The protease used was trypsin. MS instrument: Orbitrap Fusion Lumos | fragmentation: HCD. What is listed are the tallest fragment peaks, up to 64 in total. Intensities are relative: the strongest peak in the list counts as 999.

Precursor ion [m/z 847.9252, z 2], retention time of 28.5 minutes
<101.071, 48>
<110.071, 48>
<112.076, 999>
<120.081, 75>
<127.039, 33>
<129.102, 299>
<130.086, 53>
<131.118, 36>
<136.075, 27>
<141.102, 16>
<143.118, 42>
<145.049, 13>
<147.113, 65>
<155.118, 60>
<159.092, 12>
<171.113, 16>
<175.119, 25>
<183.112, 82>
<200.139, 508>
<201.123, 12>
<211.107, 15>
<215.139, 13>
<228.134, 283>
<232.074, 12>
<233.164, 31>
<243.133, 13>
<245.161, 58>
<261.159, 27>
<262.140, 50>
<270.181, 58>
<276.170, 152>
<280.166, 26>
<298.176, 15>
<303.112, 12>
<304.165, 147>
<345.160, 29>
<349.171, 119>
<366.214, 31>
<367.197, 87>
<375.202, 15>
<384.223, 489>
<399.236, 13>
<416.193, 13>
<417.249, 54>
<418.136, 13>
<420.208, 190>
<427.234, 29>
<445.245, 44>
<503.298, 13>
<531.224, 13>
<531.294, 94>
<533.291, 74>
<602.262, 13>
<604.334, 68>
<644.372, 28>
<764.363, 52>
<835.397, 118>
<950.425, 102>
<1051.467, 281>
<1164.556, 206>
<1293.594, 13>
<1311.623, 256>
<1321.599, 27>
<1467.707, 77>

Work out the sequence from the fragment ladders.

Precursor neutral mass is 1693.836 Da (m/z 847.9252, charge state 2+).

y series, read from the C-terminus, beginning at water plus a proton (19.018):
y1 147.113: +128.095 = K
y2 262.140: +115.027 = D
y3 349.171: +87.031 = S
y4 420.208: +71.037 = A
y5 533.291: +113.083 = L/I
y6 604.334: +71.043 = A
y7 764.363: +160.029 = C(+57.02)
y8 835.397: +71.034 = A
y9 950.425: +115.028 = D
y10 1051.467: +101.042 = T
y11 1164.556: +113.089 = L/I
y12 1311.623: +147.067 = F
y ion 1467.707: +156.084 = perhaps R, or G + V (order unknown)
From the final y ion to the whole peptide (MH+): 227.14 = perhaps A + R, or L/I + N, or Q + V (order unknown)

The b series goes from the N-terminus, and its starting value is a proton (1.007):
b2 228.134: +227.127 = perhaps A + R, or L/I + N, or Q + V (order unknown)
b ion 384.223: +156.089 = perhaps R, or G + V (order unknown)
b ion 531.294: +147.071 = F
b ion 644.372: +113.078 = L/I

Combined: <gap 227.127><gap 156.089>FLTDAC(cam)ALASDK. These steps give only the mass of each gap. L is written for L/I.

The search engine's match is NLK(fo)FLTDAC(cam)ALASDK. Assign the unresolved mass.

Gap 227.127 -> NL (227.127)
Gap 156.089 -> K(fo) (156.090)
Peptide mass: 1693.835 Da (calculated).

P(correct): 90%
Identified fragments: Imm-F 120.081, y1-18 129.102, y1-17 130.086, y1 147.113, a2 200.139, b2-17 211.107, int LT 215.139, b2 228.134, int AC(cam) 232.074, int FL-28 233.164, int FL 261.159, y2 262.140, int LK(fo) 270.181, int K(fo)F-28 276.170, int AC(cam)A 303.112, int K(fo)F 304.165, int C(cam)AL 345.160, y3 349.171, b3-18 366.214, b3-17 367.197, b3 384.223, int AC(cam)AL 416.193, int LK(fo)F 417.249, int DAC(cam)A 418.136, y4 420.208, a4 503.298, b4 531.294, y5 533.291, y6 604.334, b5 644.372, y7 764.363, y8 835.397, y9 950.425, y10 1051.467, y11 1164.556, y12 1311.623, y13 1467.707